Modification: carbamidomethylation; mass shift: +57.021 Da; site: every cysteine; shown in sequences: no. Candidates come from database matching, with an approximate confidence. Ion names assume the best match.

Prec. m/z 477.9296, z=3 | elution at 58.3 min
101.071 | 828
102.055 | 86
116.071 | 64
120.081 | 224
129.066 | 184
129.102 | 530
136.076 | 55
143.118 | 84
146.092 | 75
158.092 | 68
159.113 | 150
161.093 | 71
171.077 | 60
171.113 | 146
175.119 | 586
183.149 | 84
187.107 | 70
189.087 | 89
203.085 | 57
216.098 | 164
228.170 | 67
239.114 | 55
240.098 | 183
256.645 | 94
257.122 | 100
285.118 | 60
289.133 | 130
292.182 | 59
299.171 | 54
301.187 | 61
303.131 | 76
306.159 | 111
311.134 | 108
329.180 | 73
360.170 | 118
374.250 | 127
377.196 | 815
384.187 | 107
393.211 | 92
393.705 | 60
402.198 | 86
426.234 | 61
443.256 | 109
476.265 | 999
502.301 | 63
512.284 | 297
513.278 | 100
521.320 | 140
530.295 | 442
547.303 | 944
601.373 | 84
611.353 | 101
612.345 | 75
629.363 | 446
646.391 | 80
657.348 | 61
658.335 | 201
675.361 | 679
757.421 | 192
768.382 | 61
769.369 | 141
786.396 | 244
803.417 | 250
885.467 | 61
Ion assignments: 101.071 [immonium Q], 143.118 [internal AV-CO], 158.092 [y1-NH3+], 159.113 [internal VS-CO], 171.113 [internal AV], 175.119 [y1+], 187.107 [internal VS], 203.085 [internal AM], 216.098 [internal SQ], 228.170 [b2+], 256.645 [b5-H2O++], 285.118 [internal SQS-H2O], 289.133 [y2-NH3+], 299.171 [internal QAV], 303.131 [internal SQS], 306.159 [y2+], 360.170 [y3-NH3+], 377.196 [y3+], 402.198 [internal VSQS], 426.234 [b4-NH3+], 476.265 [y4+], 502.301 [a5+], 512.284 [b5-H2O+], 530.295 [b5+], 547.303 [y5+], 611.353 [b6-H2O+], 629.363 [b6+], 658.335 [y6-NH3+], 675.361 [y6+], 757.421 [b7+], 786.396 [y7-NH3+], 803.417 [y7+]
Sequence: KVSQSVQQAVAMR
Posterior probability: 0.99
Modifications: none | Calculated mass: 1430.7664 Da | Error: +0.4 ppm | Explained intensity: 72% | Bond coverage: 9 of 12 | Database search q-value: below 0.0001 | Taxon: Leishmania tarentolae | Order taken from the database: K1-V2, S3-S5

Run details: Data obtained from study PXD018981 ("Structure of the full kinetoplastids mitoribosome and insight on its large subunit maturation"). The study's record names Leishmania tarentolae and Trypanosoma cruzi cruzi. Proteins were subjected to digestion with trypsin. The measurements used Q Exactive as the mass spectrometer and HCD for fragmentation.